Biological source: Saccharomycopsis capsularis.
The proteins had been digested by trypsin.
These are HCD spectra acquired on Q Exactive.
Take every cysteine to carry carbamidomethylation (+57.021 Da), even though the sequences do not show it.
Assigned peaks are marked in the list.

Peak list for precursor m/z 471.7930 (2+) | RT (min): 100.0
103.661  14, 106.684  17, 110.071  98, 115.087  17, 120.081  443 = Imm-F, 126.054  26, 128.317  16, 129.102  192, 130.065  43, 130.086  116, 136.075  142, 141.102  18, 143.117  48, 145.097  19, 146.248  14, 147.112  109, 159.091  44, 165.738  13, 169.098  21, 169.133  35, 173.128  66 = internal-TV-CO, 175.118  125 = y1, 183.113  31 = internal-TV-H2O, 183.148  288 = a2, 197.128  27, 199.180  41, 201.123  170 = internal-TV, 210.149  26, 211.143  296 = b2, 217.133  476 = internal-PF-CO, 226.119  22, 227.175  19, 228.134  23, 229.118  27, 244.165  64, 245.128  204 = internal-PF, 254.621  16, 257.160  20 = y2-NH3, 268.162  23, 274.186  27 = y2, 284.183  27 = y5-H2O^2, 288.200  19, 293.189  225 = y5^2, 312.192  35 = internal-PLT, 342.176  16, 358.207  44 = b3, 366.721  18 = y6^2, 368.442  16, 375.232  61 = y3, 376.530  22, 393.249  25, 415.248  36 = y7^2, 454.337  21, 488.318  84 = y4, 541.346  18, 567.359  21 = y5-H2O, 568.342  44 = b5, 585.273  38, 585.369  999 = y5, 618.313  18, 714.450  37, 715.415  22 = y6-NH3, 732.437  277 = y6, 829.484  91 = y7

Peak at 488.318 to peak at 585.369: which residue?
The difference is 97.051, which corresponds to proline (P), residue mass 97.053.

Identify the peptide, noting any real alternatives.
LPFPLTVR
P(correct): 0.99

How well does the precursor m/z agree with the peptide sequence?
Computed m/z 471.7922, giving +1.7 ppm error.

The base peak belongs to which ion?
At m/z 585.369: y5, corresponding to the last 5 residues (PLTVR), charge 1+.

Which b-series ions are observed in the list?
b2, b3 and b5.

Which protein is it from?
ER membrane protein complex subunit 3 (DASC09_044840, A0AAV5QR05, Saccharomycopsis crataegensis), residues 155 to 162.